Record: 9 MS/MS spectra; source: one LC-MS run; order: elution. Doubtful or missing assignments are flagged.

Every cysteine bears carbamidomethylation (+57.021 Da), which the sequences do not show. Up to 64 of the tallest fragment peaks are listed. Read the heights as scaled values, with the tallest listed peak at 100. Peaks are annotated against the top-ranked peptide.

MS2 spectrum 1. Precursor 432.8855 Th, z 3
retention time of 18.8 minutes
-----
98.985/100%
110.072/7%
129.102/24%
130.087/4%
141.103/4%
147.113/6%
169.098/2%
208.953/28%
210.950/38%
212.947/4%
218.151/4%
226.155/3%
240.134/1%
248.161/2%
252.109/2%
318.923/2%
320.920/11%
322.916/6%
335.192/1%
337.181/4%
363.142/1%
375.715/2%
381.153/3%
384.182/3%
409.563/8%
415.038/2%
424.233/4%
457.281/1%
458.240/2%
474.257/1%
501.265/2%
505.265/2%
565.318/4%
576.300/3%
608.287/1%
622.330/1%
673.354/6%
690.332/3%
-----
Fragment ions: {"y1": 147.113, "y2": 248.161, "y4": 474.257, "y6": 690.332, "y8^2+": 458.240, "b2": 252.109, "b3": 381.153, "y1-H2O": 129.102, "y1-NH3": 130.087, "b3-H2O": 363.142, "immonium H": 110.072}
Peptide matches: {"HNEPKESPETK isolated at M+1": 0.80}

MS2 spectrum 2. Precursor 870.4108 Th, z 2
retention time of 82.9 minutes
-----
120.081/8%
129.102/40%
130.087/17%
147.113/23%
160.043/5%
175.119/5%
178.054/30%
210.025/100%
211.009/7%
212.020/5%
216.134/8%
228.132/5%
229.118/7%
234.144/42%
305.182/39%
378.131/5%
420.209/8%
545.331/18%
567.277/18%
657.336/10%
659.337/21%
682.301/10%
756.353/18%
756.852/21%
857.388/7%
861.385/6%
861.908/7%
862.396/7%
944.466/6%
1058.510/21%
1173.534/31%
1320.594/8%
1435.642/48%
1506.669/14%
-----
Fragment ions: {"y1": 147.113, "y2": 234.144, "y3": 305.182, "y4": 420.209, "y5": 567.277, "y6": 682.301, "y13^2+": 756.353, "b2": 229.118, "b8": 944.466, "b9": 1058.510, "b10": 1173.534, "b11": 1320.594, "b12": 1435.642, "b13": 1506.669, "y1-H2O": 129.102, "y1-NH3": 130.087, "y2-H2O": 216.134, "int(LN)": 228.132, "int(DFD)": 378.131, "immonium F": 120.081, "y13^2+ isotope": 756.852}
Peptide matches: {"LDETN(+0.98)RTLNDFDASK": 0.70, "LDETNRTLN(+0.98)DFDASK": 0.20}

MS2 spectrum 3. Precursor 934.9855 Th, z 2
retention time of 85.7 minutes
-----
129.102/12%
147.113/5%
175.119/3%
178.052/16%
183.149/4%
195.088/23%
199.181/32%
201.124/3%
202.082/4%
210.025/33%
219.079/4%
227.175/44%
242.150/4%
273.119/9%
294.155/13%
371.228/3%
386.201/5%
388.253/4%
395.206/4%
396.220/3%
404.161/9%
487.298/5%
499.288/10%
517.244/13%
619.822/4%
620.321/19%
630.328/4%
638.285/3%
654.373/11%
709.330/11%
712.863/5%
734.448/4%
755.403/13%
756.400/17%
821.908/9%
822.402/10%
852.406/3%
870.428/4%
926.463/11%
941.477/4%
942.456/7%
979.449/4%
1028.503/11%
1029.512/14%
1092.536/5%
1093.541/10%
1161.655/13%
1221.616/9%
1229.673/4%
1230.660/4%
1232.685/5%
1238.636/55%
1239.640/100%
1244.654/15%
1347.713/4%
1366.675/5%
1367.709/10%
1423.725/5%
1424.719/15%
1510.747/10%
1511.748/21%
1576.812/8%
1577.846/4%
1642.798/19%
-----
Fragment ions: {"y1": 147.113, "y3": 388.253, "y6": 755.403, "y7": 870.428, "y9": 1028.503, "y11": 1238.636, "y11^2+": 619.822, "y14": 1423.725, "y15": 1510.747, "b2": 227.175, "b7": 630.328, "y1-H2O": 129.102, "y3-NH3": 371.228, "y4-H2O": 499.288, "y11-NH3": 1221.616, "a2": 199.181, "int(SGG)": 202.082, "int(SGGA)": 273.119, "y11^2+ isotope": 620.321, "y6 isotope": 756.400, "y9 isotope": 1029.512, "y11 isotope": 1239.640, "y14 isotope": 1424.719, "y15 isotope": 1511.748}
Peptide matches: {"IIMSGGAPLSADTHEQIK isolated at M+1": 0.99}

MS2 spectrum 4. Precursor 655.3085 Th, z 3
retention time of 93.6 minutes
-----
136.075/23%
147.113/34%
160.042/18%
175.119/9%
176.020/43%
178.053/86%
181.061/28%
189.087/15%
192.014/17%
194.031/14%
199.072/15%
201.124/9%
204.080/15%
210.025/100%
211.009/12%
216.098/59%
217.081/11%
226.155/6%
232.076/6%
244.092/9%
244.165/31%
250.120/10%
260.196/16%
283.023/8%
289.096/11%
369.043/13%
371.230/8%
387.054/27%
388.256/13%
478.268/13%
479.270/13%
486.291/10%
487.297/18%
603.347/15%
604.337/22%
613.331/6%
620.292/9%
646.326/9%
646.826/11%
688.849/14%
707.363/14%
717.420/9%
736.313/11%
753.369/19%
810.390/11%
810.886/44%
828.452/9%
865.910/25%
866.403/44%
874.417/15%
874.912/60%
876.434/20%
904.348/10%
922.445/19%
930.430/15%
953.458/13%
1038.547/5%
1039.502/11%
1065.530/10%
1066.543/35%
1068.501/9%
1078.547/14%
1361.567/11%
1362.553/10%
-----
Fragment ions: {"y1": 147.113, "y2": 260.196, "y3": 388.256, "y5": 604.337, "y6": 717.420, "y11^2+": 688.849, "y12^2+": 753.369, "y13^2+": 810.886, "y14^2+": 874.912, "b2": 216.098, "y3-NH3": 371.230, "y7-NH3": 828.452, "y14-H2O^2+": 865.910, "y14-NH3^2+": 866.403, "y15-NH3^2+": 930.430, "b2-NH3": 199.072}
Peptide matches: {"SQQDEERMDQLTN(+0.98)QLK": 0.90}

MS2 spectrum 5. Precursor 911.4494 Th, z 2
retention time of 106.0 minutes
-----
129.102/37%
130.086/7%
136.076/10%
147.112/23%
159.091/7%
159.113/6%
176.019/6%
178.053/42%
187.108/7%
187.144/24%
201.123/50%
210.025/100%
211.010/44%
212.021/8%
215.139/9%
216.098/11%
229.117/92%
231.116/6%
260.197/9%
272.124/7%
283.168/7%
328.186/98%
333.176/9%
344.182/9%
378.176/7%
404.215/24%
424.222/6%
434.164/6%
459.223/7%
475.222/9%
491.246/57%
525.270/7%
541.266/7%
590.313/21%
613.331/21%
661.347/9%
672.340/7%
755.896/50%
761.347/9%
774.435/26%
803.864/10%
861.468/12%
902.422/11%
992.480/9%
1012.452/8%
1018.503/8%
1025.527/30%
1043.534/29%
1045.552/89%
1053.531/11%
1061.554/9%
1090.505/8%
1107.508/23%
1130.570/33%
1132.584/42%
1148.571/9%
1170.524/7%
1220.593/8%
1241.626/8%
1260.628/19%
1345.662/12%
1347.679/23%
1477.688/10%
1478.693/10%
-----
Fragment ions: {"y1": 147.112, "y3": 378.176, "y8": 992.480, "y9": 1107.508, "y10": 1220.593, "y12": 1477.688, "y13^2+": 803.864, "b2": 215.139, "b3": 344.182, "y1-H2O": 129.102, "y1-NH3": 130.086, "y2-NH3": 201.123, "a2": 187.144, "precursor-NH3^2+": 902.422, "y12 isotope": 1478.693}
Peptide matches: {"TLEEQIDSLREECAK isolated at M+1": 0.70}

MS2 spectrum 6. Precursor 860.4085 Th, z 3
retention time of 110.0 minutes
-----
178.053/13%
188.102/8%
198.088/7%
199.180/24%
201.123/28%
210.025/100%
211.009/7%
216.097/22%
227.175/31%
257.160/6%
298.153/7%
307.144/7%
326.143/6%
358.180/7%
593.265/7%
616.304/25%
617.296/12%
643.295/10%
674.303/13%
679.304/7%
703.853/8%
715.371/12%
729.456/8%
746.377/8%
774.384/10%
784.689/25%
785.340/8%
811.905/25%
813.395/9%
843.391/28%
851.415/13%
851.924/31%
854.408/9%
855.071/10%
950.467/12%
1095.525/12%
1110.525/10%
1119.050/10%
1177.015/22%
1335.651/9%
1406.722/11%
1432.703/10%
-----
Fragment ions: {"y5": 616.304, "y6": 715.371, "y9": 1095.525, "y12": 1432.703, "y19^3+": 784.689, "b2": 227.175, "a2": 199.180, "precursor-NH3^3+": 854.408}
Peptide matches: {"LLFNNYEHDTHVNEHVTPNER isolated at M+1": 0.65, "LLFN(+0.98)NYEHDTHVNEHVTPNER": 0.10, "LLFNN(+0.98)YEHDTHVNEHVTPNER": 0.05}

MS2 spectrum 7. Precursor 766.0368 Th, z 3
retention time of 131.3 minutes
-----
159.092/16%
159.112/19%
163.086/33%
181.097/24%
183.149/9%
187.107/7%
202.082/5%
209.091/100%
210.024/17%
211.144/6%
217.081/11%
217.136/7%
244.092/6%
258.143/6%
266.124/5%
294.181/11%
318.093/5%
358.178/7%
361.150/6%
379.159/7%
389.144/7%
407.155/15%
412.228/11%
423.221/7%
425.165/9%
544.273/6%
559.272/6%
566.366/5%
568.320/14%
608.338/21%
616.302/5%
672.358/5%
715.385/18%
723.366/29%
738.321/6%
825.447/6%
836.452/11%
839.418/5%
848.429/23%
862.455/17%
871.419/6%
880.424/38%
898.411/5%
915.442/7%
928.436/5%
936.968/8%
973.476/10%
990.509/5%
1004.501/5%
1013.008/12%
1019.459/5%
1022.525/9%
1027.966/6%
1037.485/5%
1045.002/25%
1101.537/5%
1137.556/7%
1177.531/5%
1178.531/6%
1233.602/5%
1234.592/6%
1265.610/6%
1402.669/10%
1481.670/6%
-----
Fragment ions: {"y3": 412.228, "y5": 568.320, "y6": 715.385, "y7": 862.455, "y8": 990.509, "y10": 1233.602, "b5": 559.272, "b6": 672.358, "b8": 915.442, "b10": 1177.531, "y2-NH3": 258.143, "y7-NH3^2+": 423.221, "y8-NH3": 973.476, "y9-NH3": 1101.537, "b8-NH3": 898.411, "b10 isotope": 1178.531}
Peptide matches: {"LKDSDLENFDQQFFGVHQK isolated at M+1": 0.50, "LKDSDLENFDQ(+0.98)QFFGVHQK": 0.15, "LKDSDLEN(+0.98)FDQQFFGVHQK": 0.15}

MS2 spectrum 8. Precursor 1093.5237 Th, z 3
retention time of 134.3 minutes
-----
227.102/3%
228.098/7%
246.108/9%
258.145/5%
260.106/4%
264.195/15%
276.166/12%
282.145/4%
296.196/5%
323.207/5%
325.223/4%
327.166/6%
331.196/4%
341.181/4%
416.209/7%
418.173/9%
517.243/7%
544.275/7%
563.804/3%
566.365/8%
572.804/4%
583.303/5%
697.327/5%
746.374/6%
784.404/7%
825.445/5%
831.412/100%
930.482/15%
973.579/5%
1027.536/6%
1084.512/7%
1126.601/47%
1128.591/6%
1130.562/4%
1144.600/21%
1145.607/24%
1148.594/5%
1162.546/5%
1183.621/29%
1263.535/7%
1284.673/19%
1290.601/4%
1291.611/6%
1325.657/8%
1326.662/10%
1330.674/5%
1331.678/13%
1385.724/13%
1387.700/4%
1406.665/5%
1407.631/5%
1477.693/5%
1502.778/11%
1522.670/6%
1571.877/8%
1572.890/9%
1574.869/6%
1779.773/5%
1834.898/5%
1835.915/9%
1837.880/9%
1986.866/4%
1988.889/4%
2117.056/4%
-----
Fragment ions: {"y2": 276.166, "y7": 831.412, "y7^2+": 416.209, "y8": 930.482, "y10": 1126.601, "y10^2+": 563.804, "y11": 1183.621, "y12": 1284.673, "y13": 1385.724, "b3": 258.145, "b4": 418.173, "b5": 517.243, "b8": 784.404, "b11": 1162.546, "b12": 1290.601, "b16": 1779.773, "y11-H2O^2+": 583.303, "int(VC)": 260.106, "int(PVV)": 296.196, "b12 isotope": 1291.611}
Peptide matches: {"SAVCVGPLSYQQCVDDLTTGPVVPCALNTR isolated at M+1": 0.80, "SAVCVGPLSYQQ(+0.98)CVDDLTTGPVVPCALNTR": 0.05}

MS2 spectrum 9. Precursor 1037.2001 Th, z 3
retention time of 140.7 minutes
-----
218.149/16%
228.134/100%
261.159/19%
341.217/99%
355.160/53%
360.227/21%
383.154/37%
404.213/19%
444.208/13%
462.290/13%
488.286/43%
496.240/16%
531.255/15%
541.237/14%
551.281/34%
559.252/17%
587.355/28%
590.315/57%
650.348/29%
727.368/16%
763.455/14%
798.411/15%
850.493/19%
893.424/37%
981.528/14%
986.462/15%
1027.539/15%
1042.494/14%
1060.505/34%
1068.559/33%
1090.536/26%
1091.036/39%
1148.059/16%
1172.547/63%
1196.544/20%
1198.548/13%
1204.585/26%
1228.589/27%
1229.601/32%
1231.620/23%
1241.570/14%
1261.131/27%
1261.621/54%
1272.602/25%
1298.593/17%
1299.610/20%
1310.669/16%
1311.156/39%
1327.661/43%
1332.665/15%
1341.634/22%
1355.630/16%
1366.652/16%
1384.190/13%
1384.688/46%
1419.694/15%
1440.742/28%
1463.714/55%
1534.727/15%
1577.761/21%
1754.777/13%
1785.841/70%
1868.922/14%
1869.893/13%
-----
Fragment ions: {"y2": 218.149, "y4": 404.213, "y5": 551.281, "y6": 650.348, "y9": 1027.539, "y11": 1229.601, "y12": 1366.652, "y13": 1463.714, "y14": 1577.761, "y16": 1868.922, "y19^2+": 1090.536, "y21^2+": 1204.585, "y22^2+": 1261.131, "y23^2+": 1310.669, "y24^2+": 1384.190, "y25^2+": 1440.742, "b2": 228.134, "b3": 341.217, "b4": 488.286, "b5": 587.355, "int(LFV)": 360.227, "y19^2+ isotope": 1091.036, "y24^2+ isotope": 1384.688}
Peptide matches: {"NILFVINNPDVYKNPHSDTYIVFGEAK isolated at M+2": 0.70, "NILFVINN(+0.98)PDVYKNPHSDTYIVFGEAK isolated at M+1": 0.20, "NILFVIN(+0.98)NPDVYKNPHSDTYIVFGEAK isolated at M+1": 0.05}

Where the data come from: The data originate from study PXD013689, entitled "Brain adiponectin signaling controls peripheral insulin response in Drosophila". The sample analysed here came from Drosophila melanogaster. Anti-Myc µMACS immunoprecipitation from whole larval lysate, SDS elution, trypsin digestion, nanoLC-MS/MS on EASY-nLC 1000 with Q Exactive Plus; Mascot/Proline identification, spectral-count quantification with an edgeR negative-binomial test. Sample details: material: whole larvae lysate; extract: anti-Myc immunoprecipitation. Protease used: trypsin.